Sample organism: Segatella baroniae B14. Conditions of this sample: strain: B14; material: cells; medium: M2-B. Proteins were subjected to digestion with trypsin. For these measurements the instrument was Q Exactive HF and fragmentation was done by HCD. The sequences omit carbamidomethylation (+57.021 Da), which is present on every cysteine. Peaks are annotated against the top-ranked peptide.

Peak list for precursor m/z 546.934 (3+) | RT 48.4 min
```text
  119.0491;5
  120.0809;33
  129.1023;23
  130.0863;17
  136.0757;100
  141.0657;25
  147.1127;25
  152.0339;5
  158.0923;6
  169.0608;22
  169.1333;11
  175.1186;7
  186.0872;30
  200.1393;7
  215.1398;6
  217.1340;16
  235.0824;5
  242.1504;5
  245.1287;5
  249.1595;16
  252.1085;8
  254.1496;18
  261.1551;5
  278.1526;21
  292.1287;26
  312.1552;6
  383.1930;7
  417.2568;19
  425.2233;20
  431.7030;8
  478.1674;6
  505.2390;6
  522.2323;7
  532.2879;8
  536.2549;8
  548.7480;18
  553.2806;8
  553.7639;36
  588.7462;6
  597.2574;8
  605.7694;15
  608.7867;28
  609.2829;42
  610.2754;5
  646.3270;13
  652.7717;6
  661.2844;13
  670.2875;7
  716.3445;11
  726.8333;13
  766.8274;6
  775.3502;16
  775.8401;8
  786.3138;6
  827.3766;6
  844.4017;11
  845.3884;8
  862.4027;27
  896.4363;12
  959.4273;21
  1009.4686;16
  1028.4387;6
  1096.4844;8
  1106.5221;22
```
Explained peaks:
y1 +R	175.12
y3 +KN	417.26
y4 +D	532.29
y5 +N	646.33
y7 +SE	862.40
y7++	431.70
y8 +F	1009.47
y8++	505.24
y9 +P	1106.52
y9++	553.76
b3 +GAY	292.13
y1-NH3	158.09
y10-H2O++	608.79
y10-NH3++	609.28
internal PF-CO	217.13
internal IQ	242.15
internal PF	245.13
F immonium	120.08
Y immonium	136.08
Proposed peptide: GAYIQPFSENDKNR, probability 0.99
Molecular formula: C71H107N21O24
Calculated monoisotopic mass: 1637.7798 Da
Bonds covered: 8 of 13
Source protein: Major outer membrane protein OmpA (PBR_1963, D8DWD3)
Residues: 353-366
Residues the ladder does not order: G1-Y3, I4-Q5, S8-E9, K12-N13
Probable co-eluting peptide: ANLENHDQYQFMK (3+), giving y1 147.11, b2 186.09, y2 278.15, y3 425.22, y4 553.28, y5 716.34, y6 844.40, y7 959.43, y8 1096.48